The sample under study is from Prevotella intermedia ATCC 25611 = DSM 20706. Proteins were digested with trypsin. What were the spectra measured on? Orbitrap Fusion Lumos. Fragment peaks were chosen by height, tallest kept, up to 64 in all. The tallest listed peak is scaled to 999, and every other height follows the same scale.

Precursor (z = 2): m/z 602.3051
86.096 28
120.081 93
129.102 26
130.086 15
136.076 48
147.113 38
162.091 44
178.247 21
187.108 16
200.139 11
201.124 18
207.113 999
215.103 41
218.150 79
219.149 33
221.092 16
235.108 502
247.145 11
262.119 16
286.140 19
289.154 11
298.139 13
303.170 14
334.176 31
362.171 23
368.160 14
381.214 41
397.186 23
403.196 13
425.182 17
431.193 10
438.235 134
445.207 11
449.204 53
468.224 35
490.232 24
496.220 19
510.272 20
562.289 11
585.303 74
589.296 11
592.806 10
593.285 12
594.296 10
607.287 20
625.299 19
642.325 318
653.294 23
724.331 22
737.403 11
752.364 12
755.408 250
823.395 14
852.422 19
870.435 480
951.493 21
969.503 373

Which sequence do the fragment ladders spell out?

The precursor m/z of 602.3051 at charge 2+ translates to a neutral mass of 1202.596 Da.

In the y series, reading runs from the C-terminus and begins at water plus a proton (19.018):
y1 147.113: +128.095 = K
y2 218.150: +71.037 = A
y3 381.214: +163.064 = Y
y4 438.235: +57.021 = G
y5 585.303: +147.068 = F
y6 642.325: +57.022 = G
y7 755.408: +113.083 = L/I
y8 870.435: +115.027 = D
y9 969.503: +99.068 = V
From the last y ion to the intact peptide (MH+): 234.10 = perhaps A + Y, or F + S, or H + P (order unknown)

b series, read from the N-terminus, starting from a proton (1.007):
b2 235.108: +234.101 = perhaps A + Y, or F + S, or H + P (order unknown)
b3 334.176: +99.068 = V
b4 449.204: +115.028 = D
b5 562.289: +113.085 = L/I
b? 823.395: +261.106 = perhaps F + N (order unknown)
Step from the final b ion to the whole peptide (MH+ - H2O): 362.20 = an open gap

The steps fix <234.101>VDLGFGYAK, where a mass stands for residues that they leave open. L is written for L/I.

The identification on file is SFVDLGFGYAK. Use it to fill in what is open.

Gap 234.101 -> SF (234.100)
Whole peptide: calculated 1202.597 Da, measured 1202.596.

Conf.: confident, 99%
Peaks accounted for: 86.096 imm L/I, 120.081 imm F, 129.102 y1-H2O, 130.086 y1-NH3, 136.076 imm Y, 147.113 y1, 187.108 internal-VD-CO, 200.139 y2-H2O, 201.124 y2-NH3, 207.113 a2, 215.103 internal-VD, 218.150 y2, 219.149 internal-FV-CO, 221.092 internal-GY, 235.108 b2, 247.145 internal-FV, 262.119 internal-GFG, 286.140 internal-DLG, 334.176 b3, 362.171 internal-FVD, 368.160 internal-FGY, 381.214 y3, 425.182 internal-GFGY, 431.193 b4-H2O, 438.235 y4, 449.204 b4, 562.289 b5, 585.303 y5, 625.299 y6-NH3, 642.325 y6, 755.408 y7, 823.395 b8, 852.422 y8-H2O, 870.435 y8, 951.493 y9-H2O, 969.503 y9